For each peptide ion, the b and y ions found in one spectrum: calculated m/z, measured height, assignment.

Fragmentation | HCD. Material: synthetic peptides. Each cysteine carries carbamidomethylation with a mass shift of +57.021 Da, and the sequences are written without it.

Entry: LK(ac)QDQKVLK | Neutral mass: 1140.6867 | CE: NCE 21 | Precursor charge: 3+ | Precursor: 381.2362
mass/charge,height,label
147.113,0.170,y(1)+
244.184,0.020,y(4)++
260.197,0.080,y(2)+
284.197,0.410,b(2)+
308.213,0.430,y(5)++
359.265,0.100,y(3)+
365.727,0.030,y(6)++
392.222,0.050,b(6)++
412.255,0.060,b(3)+
429.756,0.360,y(7)++
441.756,0.120,b(7)++
487.360,0.060,y(4)+
498.298,0.030,b(8)++
514.809,1.000,y(8)++
527.282,0.320,b(4)+
615.419,0.020,y(5)+
655.341,0.030,b(5)+
730.446,0.040,y(6)+
783.436,0.030,b(6)+
858.504,0.010,y(7)+
882.504,0.080,b(7)+
END

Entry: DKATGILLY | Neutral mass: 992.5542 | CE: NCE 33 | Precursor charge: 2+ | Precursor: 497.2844
mass/charge,height,label
182.081,1.000,y(1)+
244.129,0.060,b(2)+
295.165,0.340,y(2)+
315.166,0.060,b(3)+
408.249,0.010,y(3)+
416.214,0.050,b(4)+
473.235,0.080,b(5)+
586.320,0.700,b(6)+
699.404,0.830,b(7)+
812.488,0.160,b(8)+
END

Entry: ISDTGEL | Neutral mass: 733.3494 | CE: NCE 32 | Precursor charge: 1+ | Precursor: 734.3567
mass/charge,height,label
132.102,0.159,y(1)+
201.123,0.977,b(2)+
261.145,0.250,y(2)+
316.150,0.818,b(3)+
318.166,0.364,y(3)+
417.198,1.000,b(4)+
419.214,0.477,y(4)+
474.219,0.477,b(5)+
603.262,0.909,b(6)+
621.273,0.273,y(6)+
END

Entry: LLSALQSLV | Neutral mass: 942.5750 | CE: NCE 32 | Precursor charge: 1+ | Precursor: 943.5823
mass/charge,height,label
118.086,0.020,y(1)+
227.175,0.330,b(2)+
231.170,0.050,y(2)+
314.207,0.290,b(3)+
318.202,0.040,y(3)+
385.245,1.000,b(4)+
446.261,0.160,y(4)+
498.329,0.460,b(5)+
559.345,0.040,y(5)+
626.387,0.170,b(6)+
713.419,0.240,b(7)+
826.503,0.060,b(8)+
END

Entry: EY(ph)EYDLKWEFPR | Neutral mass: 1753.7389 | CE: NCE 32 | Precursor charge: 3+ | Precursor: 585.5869
mass/charge,height,label
175.119,0.050,y(1)+
272.172,0.090,y(2)+
367.685,0.020,y(5)++
373.080,0.070,b(2)+
419.240,0.250,y(3)+
431.732,0.170,y(6)++
488.274,0.160,y(7)++
502.122,0.040,b(3)+
545.788,0.090,y(8)++
548.283,0.400,y(4)+
627.319,0.120,y(9)++
691.841,0.070,y(10)++
734.362,1.000,y(5)+
780.212,0.030,b(5)+
813.355,0.040,y(11)++
862.457,0.110,y(6)+
975.541,0.020,y(7)+
1090.568,0.020,y(8)+
END

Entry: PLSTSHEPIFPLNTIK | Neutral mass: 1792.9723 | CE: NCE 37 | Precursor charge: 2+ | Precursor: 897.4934
mass/charge,height,label
147.113,0.500,y(1)+
211.144,0.760,b(2)+
260.197,0.400,y(2)+
298.176,0.090,b(3)+
361.245,0.230,y(3)+
425.209,0.110,b(8)++
475.287,0.270,y(4)+
481.751,0.090,b(9)++
603.811,0.110,b(11)++
623.315,0.360,b(6)+
685.424,0.910,y(6)+
752.357,1.000,b(7)+
832.493,0.280,y(7)+
849.410,0.130,b(8)+
962.494,0.460,b(9)+
1042.630,0.750,y(9)+
1109.563,0.740,b(10)+
1171.672,0.080,y(10)+
END